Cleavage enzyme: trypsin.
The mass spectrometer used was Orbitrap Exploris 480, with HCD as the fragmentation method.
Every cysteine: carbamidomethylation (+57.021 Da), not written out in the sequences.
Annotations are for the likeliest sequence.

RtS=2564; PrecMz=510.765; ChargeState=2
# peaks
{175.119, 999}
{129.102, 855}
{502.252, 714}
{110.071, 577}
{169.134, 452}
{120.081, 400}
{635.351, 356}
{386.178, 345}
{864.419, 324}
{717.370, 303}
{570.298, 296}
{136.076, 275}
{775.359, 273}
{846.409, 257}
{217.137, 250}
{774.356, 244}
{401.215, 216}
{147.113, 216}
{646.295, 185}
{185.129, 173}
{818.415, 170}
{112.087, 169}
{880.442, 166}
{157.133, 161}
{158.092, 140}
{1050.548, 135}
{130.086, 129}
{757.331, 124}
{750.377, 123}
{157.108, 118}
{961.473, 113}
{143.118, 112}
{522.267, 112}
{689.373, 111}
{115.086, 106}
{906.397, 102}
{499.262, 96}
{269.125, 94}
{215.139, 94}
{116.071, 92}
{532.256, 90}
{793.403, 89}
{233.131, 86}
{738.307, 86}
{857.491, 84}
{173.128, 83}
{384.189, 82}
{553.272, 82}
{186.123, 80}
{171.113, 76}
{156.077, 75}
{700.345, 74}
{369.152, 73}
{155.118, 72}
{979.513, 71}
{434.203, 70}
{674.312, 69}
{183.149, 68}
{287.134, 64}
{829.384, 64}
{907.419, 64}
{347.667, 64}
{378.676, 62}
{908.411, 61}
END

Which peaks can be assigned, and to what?
175.119: y1; 522.267: y4; 635.351: y5; 750.377: y6; 864.419: y7; 386.178: b3; 499.262: b4; 570.298: b5; 717.370: b6; 846.409: b7; 157.108: y1-H2O; 158.092: y1-NH3; 287.134: y2-NH3; 434.203: y3-NH3; 369.152: b3-NH3; 553.272: b5-NH3; 700.345: b6-NH3; 829.384: b7-NH3; 689.373: a6; 818.415: a7; 502.252: precursor-NH3++; 157.133: internal LA-CO; 185.129: internal LA; 112.087: imm. R-NH3; 120.081: imm. F

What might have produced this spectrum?
1) RNDLAFER (confidence 0.99)

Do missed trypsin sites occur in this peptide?
The number of missed sites is 1: after R1.